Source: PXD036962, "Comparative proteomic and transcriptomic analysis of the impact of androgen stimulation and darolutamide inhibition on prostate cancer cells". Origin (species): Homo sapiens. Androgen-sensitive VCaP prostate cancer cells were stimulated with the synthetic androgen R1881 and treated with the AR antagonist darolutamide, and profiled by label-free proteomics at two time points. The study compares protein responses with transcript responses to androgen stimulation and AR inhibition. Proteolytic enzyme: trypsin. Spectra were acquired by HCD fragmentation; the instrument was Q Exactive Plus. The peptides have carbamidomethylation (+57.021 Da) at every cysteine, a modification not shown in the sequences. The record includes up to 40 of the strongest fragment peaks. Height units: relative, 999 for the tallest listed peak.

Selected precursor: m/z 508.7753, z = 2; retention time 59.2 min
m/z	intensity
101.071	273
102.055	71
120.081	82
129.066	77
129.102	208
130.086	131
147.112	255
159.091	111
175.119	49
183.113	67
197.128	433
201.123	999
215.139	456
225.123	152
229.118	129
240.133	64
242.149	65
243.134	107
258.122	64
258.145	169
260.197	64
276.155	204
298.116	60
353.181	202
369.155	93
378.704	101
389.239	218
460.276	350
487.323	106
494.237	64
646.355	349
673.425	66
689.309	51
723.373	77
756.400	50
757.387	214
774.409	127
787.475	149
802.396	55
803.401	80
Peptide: ELQWALEK
Confidence: 0.99
Chemical formula: C47H73N11O14
Theoretical neutral mass: 1015.5338 Da
Precursor mass error: +2.2 ppm
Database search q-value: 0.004
Peak assignments: a2 215.139, y4 460.276, y5 646.355, Imm-Q 101.071, y1 147.112, y3 389.239, y6-17 757.387, y1-18 129.102, y2 276.155, b3-18 353.181, y2-18 258.145, b2-18 225.123, y1-17 130.086, y6 774.409, Imm-W 159.091, b2 243.134, y6-18^2+ 378.704, a1 102.055, LQ internal 242.149, WA internal 258.122, y6-18 756.400